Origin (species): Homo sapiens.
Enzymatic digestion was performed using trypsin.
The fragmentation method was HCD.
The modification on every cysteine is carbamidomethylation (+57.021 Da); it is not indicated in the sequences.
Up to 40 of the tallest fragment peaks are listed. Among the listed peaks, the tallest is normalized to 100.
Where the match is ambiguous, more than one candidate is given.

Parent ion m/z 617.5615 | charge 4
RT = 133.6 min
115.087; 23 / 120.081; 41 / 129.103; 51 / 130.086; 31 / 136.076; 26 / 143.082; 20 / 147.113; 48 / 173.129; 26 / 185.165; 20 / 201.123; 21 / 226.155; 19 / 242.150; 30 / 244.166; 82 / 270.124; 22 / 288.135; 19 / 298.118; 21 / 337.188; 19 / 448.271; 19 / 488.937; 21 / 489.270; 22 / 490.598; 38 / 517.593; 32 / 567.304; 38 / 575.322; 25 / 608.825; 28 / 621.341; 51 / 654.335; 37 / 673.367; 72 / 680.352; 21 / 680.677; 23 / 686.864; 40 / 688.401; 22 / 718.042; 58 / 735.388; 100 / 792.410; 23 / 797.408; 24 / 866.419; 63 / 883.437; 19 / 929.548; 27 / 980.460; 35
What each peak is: {"y1 +K": 147.11, "y2 +P": 244.17, "y6": 673.37, "y6++": 337.19, "y11++": 621.34, "y12++ +M": 686.86, "y13++ +P": 735.39, "y13+++": 490.60, "y14++ +N": 792.41, "y18+++": 680.35, "y19+++ +L": 718.04, "y1-H2O": 129.10, "y1-NH3": 130.09, "y2-H2O": 226.16, "b2-H2O": 298.12, "b4-H2O": 567.30, "b5-H2O": 654.34, "b7-H2O": 866.42, "b8-H2O": 980.46, "a2": 288.14, "F immonium": 120.08}
Likeliest peptide: EWLRSPDNPMNQRAVPFNAPK, highly likely, 90%
Modified residues: none
Calculated monoisotopic mass: 2466.2226 Da
Species: Homo sapiens
Order not fixed by the main ion series: E1-W2, R4-D7, N11-V15, P16-A19